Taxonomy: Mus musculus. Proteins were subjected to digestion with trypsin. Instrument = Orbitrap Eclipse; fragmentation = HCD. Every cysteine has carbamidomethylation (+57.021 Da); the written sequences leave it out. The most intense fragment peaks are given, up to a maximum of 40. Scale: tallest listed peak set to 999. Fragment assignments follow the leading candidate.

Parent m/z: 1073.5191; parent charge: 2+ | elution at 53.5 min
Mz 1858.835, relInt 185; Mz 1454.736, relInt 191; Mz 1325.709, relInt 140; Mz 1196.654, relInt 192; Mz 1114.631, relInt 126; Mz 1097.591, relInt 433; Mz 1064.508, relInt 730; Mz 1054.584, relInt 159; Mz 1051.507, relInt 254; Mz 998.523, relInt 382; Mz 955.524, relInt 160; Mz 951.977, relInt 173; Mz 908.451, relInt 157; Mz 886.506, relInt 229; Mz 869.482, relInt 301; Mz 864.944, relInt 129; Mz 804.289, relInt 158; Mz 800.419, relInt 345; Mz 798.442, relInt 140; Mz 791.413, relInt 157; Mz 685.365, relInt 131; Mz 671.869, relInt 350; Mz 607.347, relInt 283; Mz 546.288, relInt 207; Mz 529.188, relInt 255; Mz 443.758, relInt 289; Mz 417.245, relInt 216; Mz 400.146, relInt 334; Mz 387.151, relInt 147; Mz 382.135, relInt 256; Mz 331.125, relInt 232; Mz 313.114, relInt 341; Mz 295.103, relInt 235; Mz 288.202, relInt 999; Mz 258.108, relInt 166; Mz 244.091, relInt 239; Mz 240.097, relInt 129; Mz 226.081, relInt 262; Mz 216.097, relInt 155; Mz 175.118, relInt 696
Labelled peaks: y1 +R at 175.118, y2 +I at 288.202, y3 +E at 417.245, y4 +E at 546.288, y7 +ALR at 886.506, y9 +VE at 1114.631, y10++ +V at 607.347, y11++ +E at 671.869, y13++ +QE at 800.419, y14++ +E at 864.944, y15++ +S at 908.451, y16++ +S at 951.977, b2 +[Formyl]-NT at 244.091, b3 +S at 331.125, b7 at 804.289, b16 at 1858.835, y5-NH3 at 685.365, y6-NH3 at 798.442, y7-NH3 at 869.482, y8-NH3 at 998.523, y9-NH3 at 1097.591, y10-NH3 at 1196.654, y11-NH3 at 1325.709, y12-NH3 at 1454.736, y13-H2O++ at 791.413, b2-H2O at 226.081, b3-H2O at 313.114, b4-H2O at 400.146, b5-H2O at 529.188, a2 at 216.097, prec-H2O++ at 1064.508, int EQ-H2O at 240.097, int EQ at 258.108, int EQE at 387.151
Peptide call: [Formyl]-NTSSEQEEVVEALREEIR
Conf.: 0.85
Other contenders: something unlisted - 0.15
Elemental formula: C87H144N26O37 | Theoretical neutral mass: 2145.0186 Da | Mass error: +2.4 ppm | Explained intensity: 87% | Cleavages seen: 12 of 17 | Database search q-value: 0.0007 | Protein: Mitogen-activated protein kinase kinase kinase 1 (Map3k1, P53349) | Taxon: Mus musculus | Order not shown by the fragments: N1-T2, Q6-E7, V10-E11, A12-R14